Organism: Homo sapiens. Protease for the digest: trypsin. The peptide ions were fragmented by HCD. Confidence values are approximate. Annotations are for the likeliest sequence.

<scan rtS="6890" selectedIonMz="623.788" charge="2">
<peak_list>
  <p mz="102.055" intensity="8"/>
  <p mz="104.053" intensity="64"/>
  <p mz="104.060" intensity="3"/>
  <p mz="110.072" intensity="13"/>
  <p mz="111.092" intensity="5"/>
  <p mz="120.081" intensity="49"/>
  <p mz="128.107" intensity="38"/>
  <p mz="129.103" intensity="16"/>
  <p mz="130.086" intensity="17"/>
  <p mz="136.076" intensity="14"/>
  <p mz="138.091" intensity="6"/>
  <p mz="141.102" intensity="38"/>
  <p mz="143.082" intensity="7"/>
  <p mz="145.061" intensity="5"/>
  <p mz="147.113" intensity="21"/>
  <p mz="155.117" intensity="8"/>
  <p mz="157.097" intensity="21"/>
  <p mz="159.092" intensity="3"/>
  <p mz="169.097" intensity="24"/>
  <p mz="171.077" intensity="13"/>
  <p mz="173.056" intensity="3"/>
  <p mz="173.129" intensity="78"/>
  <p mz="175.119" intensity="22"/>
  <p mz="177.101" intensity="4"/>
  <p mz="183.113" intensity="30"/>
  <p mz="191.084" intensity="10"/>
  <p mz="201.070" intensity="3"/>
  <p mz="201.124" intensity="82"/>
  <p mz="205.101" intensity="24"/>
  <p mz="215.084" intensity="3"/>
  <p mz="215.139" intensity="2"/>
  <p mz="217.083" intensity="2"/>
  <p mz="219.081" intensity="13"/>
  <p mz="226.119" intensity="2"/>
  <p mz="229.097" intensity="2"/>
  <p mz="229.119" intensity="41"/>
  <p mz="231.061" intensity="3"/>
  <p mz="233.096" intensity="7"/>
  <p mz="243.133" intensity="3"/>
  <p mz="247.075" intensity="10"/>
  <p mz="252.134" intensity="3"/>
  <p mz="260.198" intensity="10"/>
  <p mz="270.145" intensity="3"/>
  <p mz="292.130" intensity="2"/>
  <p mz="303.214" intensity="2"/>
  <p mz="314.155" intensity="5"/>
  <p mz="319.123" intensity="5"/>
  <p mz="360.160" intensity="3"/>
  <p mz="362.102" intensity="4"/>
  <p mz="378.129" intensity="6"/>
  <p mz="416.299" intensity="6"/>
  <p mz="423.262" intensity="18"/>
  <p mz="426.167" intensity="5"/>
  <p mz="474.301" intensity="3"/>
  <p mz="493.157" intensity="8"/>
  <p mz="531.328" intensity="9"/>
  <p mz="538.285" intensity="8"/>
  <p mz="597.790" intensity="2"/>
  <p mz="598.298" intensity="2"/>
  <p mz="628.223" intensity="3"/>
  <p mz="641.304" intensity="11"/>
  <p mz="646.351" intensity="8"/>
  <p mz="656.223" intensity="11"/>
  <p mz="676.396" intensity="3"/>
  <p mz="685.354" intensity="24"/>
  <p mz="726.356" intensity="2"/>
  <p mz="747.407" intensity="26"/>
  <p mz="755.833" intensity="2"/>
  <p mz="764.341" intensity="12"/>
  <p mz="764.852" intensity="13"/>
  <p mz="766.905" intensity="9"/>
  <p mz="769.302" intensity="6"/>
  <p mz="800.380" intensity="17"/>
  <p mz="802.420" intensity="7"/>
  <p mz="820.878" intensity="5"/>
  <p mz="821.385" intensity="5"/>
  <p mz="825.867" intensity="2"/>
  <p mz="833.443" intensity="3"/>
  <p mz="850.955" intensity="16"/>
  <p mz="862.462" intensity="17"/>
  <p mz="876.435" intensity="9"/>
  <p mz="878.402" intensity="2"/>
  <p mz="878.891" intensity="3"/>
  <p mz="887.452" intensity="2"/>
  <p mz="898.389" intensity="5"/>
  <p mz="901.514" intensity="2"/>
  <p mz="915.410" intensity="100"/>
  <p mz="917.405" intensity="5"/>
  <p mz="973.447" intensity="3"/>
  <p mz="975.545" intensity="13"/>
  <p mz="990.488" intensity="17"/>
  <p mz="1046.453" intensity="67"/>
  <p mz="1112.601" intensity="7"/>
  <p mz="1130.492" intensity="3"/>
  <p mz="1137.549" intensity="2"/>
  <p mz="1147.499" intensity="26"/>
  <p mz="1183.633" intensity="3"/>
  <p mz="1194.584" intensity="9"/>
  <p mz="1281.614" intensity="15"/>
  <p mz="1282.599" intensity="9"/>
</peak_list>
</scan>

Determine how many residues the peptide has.
It contains 10 residues.

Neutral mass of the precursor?
It comes to 1245.561 Da, via (m/z − 1.00728) × 2.

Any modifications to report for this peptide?
Yes, modified as follows: deamidation on N4.

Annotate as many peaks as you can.
y7 at 915.410, b2 at 201.124, a2 at 173.129, y8 at 1046.453, immonium M at 104.053, immonium F at 120.081, b2-H2O at 183.113, y9 at 1147.499, internal TM-CO at 205.101, y5 at 685.354, y1 at 147.113, y3 at 423.262, y6 at 800.380, y1-NH3 at 130.086, y1-H2O at 129.103, immonium Y at 136.076, internal MN(deam)-CO at 219.081, internal MN(deam) at 247.075, y2 at 260.198, internal N(deam)DFD at 493.157, y4 at 538.285, internal TM at 233.096, internal N(deam)DF at 378.129, internal FDY at 426.167, y7-NH3 at 898.389, b3-H2O at 314.155, internal MN(deam)D at 362.102, internal N(deam)D at 231.061, internal TM-H2O at 215.084

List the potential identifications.
VTMN(deam)DFDYLK (99%)

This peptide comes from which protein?
RAC-beta serine/threonine-protein kinase (AKT2, P31751), residues 147 to 156.

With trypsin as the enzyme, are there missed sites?
Zero.

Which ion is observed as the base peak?
The annotation at m/z 915.410 is y7, which stands for the last 7 residues (NDFDYLK), charge 1+.

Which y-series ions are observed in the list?
y1, y2, y3, y4, y5, y6, y7, y8 and y9.